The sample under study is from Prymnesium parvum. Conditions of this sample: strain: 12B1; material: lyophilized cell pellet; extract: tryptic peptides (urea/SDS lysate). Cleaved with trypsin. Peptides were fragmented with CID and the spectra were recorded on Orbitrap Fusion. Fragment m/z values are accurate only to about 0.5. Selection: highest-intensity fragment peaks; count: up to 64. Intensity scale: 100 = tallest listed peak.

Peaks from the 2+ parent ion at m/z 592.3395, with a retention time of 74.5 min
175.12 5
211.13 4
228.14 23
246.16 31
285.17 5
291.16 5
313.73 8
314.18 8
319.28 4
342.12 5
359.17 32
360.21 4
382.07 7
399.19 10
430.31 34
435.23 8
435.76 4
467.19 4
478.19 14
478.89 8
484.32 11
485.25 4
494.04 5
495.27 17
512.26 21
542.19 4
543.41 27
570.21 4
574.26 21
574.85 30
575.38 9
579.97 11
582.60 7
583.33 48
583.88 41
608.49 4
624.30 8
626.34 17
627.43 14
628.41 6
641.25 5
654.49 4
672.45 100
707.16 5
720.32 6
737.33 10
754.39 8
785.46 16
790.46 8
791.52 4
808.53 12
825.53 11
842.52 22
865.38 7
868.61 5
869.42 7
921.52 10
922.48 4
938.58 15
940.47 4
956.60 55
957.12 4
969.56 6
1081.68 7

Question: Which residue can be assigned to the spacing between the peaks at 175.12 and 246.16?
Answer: The residue matching the gap of 71.04 is alanine (A), residue mass 71.04.

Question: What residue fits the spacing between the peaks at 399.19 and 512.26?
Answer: The gap comes to 113.07. The residue that fits is leucine or isoleucine (L/I), residue mass 113.08.

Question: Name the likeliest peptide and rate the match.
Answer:
  LNNGIELAIAR (99%)

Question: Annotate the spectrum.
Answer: 672.45 [y6]; 956.60 [y9]; 583.33 [precursor-H2O^2]; 430.31 [y4]; 359.17 [y3]; 246.16 [y2]; 543.41 [y5]; 228.14 [b2]; 842.52 [y8]; 512.26 [b5]; 495.27 [b5-NH3]; 785.46 [y7]; 938.58 [b9]; 825.53 [b8 or y8-NH3]; 484.32 [a5]; 399.19 [b4]; 737.33 [b7-NH3]; 921.52 [b9-NH3]; 754.39 [b7]; 478.89 [y9^2]; 624.30 [b6-NH3]; 314.18 [a3]; 641.25 [b6]; 342.12 [b3]; 175.12 [y1]; 654.49 [y6-H2O]; 922.48 [b9-NH3 M+1]; 360.21 [y3 M+1]; 211.13 [b2-NH3]

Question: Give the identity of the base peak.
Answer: m/z 672.45 is y6: the last 6 residues (ELAIAR), charge 1+.

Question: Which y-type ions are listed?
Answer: y1, y2, y3, y4, y5, y6, y7, y8 and y9.

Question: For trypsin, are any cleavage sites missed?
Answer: The peptide contains none.

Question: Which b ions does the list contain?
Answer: b2, b3, b4, b5, b6, b7 and b9.